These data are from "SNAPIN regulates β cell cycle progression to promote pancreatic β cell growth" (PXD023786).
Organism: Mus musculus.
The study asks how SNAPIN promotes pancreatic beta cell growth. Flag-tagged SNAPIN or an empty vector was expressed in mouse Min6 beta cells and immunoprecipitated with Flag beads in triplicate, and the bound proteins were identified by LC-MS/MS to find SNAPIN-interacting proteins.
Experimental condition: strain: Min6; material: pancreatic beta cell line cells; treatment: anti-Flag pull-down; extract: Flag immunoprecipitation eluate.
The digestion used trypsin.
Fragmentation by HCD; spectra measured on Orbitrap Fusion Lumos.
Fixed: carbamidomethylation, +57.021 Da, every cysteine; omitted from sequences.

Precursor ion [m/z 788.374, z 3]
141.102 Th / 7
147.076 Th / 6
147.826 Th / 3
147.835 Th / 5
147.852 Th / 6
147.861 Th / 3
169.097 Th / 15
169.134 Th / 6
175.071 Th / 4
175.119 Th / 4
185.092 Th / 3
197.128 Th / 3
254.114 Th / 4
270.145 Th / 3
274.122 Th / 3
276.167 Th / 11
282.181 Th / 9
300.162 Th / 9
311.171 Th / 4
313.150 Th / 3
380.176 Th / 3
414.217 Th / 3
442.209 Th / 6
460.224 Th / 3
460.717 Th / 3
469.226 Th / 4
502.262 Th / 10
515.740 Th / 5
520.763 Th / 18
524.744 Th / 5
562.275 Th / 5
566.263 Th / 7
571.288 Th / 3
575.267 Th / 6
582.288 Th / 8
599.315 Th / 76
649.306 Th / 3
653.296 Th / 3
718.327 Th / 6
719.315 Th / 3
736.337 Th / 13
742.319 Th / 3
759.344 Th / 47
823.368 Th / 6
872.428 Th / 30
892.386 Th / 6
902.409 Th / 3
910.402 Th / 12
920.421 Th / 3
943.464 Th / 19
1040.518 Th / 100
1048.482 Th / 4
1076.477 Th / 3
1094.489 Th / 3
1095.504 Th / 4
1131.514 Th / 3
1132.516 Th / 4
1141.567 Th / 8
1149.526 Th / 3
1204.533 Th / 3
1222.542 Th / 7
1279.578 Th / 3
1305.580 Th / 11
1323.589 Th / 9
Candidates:
#1 SSPVNNHSSPSQTPALCPPETR: 99%
PTMs: only the fixed ones
Elemental formula: C97H155N31O36S
Calculated mass: 2362.0972 Da
Explained intensity: 87%
Bonds covered: 14 of 21
Protein's organism: Mus musculus
Marked peaks: 141.102: internal PA-CO, 147.076: a2, 169.097: internal PA, 169.134: internal PV-CO, 175.071: b2, 175.119: y1, 185.092: internal SP, 197.128: internal PV, 254.114: b3-H2O, 270.145: internal TPA, 274.122: internal LC, 276.167: y2, 282.181: internal PAL, 300.162: y5++, 311.171: internal PVN, 313.150: internal PSQ, 380.176: y6++, 442.209: internal PALC, 502.262: y4, 520.763: y9++, 562.275: internal PVNNH, 571.288: y10++, 582.288: y5-NH3, 599.315: y5, 649.306: internal PVNNHS, 653.296: b13-H2O++, 718.327: b7-H2O, 719.315: b7-NH3, 736.337: b7, 742.319: y6-NH3, 759.344: y6, 823.368: b8, 872.428: y7, 892.386: b9-H2O, 910.402: b9, 943.464: y8, 1040.518: y9, 1076.477: b11-H2O, 1094.489: b11, 1141.567: y10, 1204.533: b12-H2O, 1222.542: b12, 1305.580: b13-H2O, 1323.589: b13